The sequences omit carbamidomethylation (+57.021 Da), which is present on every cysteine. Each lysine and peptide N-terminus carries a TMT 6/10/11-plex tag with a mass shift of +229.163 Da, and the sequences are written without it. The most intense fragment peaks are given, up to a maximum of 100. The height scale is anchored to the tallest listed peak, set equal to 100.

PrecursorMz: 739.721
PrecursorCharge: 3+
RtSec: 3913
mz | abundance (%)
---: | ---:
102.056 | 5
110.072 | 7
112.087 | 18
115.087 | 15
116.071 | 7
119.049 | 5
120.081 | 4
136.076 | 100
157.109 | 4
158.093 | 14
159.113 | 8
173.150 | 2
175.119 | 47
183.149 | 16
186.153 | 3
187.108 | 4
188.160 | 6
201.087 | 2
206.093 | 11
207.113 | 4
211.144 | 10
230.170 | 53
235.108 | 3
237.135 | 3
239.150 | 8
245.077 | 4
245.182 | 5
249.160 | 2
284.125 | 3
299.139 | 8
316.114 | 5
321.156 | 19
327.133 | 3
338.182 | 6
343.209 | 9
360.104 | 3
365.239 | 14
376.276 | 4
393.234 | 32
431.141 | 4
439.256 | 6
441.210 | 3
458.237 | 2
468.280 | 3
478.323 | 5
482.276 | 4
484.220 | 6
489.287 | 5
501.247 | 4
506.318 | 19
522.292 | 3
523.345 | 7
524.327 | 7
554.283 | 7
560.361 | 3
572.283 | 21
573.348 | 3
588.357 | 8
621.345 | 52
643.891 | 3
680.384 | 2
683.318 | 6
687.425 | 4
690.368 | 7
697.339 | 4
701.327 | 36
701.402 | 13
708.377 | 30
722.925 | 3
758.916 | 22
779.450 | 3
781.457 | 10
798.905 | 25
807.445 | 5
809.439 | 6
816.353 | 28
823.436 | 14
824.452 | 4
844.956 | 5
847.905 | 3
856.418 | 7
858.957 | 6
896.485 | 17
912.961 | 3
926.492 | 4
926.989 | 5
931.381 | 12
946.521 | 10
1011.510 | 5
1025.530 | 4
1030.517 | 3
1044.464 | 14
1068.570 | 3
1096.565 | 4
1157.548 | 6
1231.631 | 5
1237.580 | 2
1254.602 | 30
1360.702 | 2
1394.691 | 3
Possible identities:
- YLDSVRPLLDDEAYYR [0.99]
Modifications: only the fixed ones
Molecular formula: C98[13C]4H154N23[15N]O31
Matched intensity: 80%
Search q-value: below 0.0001
Protein's organism: Mus musculus
Precursor neutral mass: 2216.141 Da
Order taken from the database: none
Explained peaks: immonium Y = 136.08 | cleaved tag = 230.17 | b_3 = 621.35 | y_1 = 175.12 | y_5 = 701.33 | b_1 = 393.23 | y_10 = 1254.60 | b_4 = 708.38 | y_6 = 816.35 | y_13++ = 798.91 | b_11++ = 758.92 | y_4 = 572.28 | y_2-NH3 = 321.16 | b_2 = 506.32 | immonium R-NH3 = 112.09 | PL-CO internal = 183.15 | y_1-NH3 = 158.09 | a_1 = 365.24 | b_12++ = 823.44 | y_8 = 1044.46 | b_10++ = 701.40 | y_7 = 931.38 | PL internal = 211.14 | b_6-NH3 = 946.52 | SVR internal = 343.21 | SV-CO internal = 159.11 | YY-CO internal = 299.14 | y_14++ = 856.42 | PLLDD internal = 554.28 | b_4-H2O = 690.37 | y_2 = 338.18 | b_13++ = 858.96 | y_9 = 1157.55 | PLLD internal = 439.26 | y_5-H2O = 683.32 | y_3-NH3 = 484.22 | a_2 = 478.32 | DEA internal = 316.11 | b_5 = 807.45 | immonium E = 102.06 | b_6++ = 482.28 | DDEA internal = 431.14 | DE internal = 245.08 | y_3 = 501.25 | y_11-NH3++ = 697.34 | SV internal = 187.11 | y_1-H2O = 157.11 | AY-CO internal = 207.11 | AY internal = 235.11 | DDE internal = 360.10 | a_5 = 779.45 | YY internal = 327.13 | y_14-NH3++ = 847.91 | b_7-NH3++ = 522.29 | b_9++ = 643.89 | y_15++ = 912.96 | a_4 = 680.38 | y_10-NH3 = 1237.58 | EA internal = 201.09 | DSVR internal = 458.24

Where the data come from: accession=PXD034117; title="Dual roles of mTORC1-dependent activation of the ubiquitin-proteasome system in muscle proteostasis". The sample under study is from Mus musculus. Conditions of this sample: material: skeletal muscle. Digestion enzyme: trypsin. Source instrument: Q Exactive HF.